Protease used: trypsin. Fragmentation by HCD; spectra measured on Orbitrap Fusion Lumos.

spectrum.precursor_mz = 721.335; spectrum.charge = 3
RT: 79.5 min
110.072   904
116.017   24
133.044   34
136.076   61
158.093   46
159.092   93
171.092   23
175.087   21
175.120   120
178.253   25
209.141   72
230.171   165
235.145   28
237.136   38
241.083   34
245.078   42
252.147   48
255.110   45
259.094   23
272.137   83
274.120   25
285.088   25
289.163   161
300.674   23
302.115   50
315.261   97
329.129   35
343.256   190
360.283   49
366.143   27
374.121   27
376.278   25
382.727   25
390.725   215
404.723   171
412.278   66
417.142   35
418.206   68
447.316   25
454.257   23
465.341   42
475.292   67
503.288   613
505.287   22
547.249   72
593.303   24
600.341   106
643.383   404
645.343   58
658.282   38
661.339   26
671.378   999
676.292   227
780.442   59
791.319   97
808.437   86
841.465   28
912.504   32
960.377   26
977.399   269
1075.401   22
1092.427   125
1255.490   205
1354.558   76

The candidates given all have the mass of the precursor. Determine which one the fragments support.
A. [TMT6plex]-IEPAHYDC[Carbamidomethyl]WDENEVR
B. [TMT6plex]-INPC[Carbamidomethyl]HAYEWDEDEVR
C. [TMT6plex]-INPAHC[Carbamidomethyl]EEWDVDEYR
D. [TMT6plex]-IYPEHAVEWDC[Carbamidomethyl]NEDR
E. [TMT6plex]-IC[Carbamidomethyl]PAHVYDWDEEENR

(E)
Ion types: b and y; matched: 2 for A, 2 for B, 2 for C, 2 for D and 18 for E.

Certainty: 0.99
Marked peaks: 110.072 immonium H, 133.044 immonium C(cam), 136.076 immonium Y, 158.093 y1-NH3, 159.092 immonium W, 175.120 y1, 209.141 internal-HV-CO, 230.171 tag ion, 237.136 internal-HV, 241.083 internal-EE-H2O, 245.078 internal-DE, 259.094 internal-EE, 272.137 y2-NH3, 274.120 internal-DW-CO, 289.163 y2, 302.115 internal-DW, 315.261 a1, 329.129 internal-C[Carbamidomethyl]PA, 343.256 b1, 374.121 internal-DEE, 404.723 b5^2, 417.142 internal-DWD, 418.206 y3, 454.257 b6^2, 475.292 a2, 503.288 b2, 547.249 y4, 593.303 b8^2, 600.341 b3, 643.383 a4, 658.282 y5-H2O, 671.378 b4, 676.292 y5, 780.442 a5, 791.319 y6, 808.437 b5, 960.377 y7-NH3, 977.399 y7, 1075.401 y8-NH3, 1092.427 y8, 1255.490 y9, 1354.558 y10